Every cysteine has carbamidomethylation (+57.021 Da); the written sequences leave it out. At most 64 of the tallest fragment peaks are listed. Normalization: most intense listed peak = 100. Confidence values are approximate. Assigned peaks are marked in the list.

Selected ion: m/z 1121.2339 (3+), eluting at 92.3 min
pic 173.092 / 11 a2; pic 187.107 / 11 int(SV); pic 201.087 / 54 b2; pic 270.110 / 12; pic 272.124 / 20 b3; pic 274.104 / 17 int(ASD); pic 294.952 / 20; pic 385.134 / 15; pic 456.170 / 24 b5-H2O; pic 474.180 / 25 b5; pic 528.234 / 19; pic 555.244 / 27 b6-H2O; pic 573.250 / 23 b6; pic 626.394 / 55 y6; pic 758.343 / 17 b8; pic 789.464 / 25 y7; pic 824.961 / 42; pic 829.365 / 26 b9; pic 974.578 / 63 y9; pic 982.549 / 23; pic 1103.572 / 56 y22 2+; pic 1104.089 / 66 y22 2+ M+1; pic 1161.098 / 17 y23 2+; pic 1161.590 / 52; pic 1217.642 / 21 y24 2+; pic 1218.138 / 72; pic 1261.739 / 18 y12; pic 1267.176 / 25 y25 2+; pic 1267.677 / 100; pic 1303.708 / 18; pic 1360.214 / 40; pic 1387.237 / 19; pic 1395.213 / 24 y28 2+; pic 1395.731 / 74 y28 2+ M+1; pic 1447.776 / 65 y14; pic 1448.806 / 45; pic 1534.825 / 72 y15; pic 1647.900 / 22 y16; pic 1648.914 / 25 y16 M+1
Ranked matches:
1. AEASDVANAVLDGADALMLSGETSVGKYPLAAVR	0.90
Precursor error: -2.2 ppm | Matched intensity: 65% | Protein: Pyruvate kinase (pyk, P9WKE5) | Taxon: Mycobacterium tuberculosis | Measured neutral mass: 3360.680 Da | Stretches of unproven order: A1-E2, S4-D5, A7-N8, G13-M18, G21-E22, T23-V25, G26-K27, P29-R34

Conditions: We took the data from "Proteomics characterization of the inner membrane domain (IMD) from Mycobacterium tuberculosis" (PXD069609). Sample species: Mycobacterium tuberculosis TBR27. Conditions of this sample: material: inner membrane domain fraction; medium: Middlebrook 7H9 with OADC. Proteolytic enzyme: trypsin. For these measurements the instrument was Q Exactive.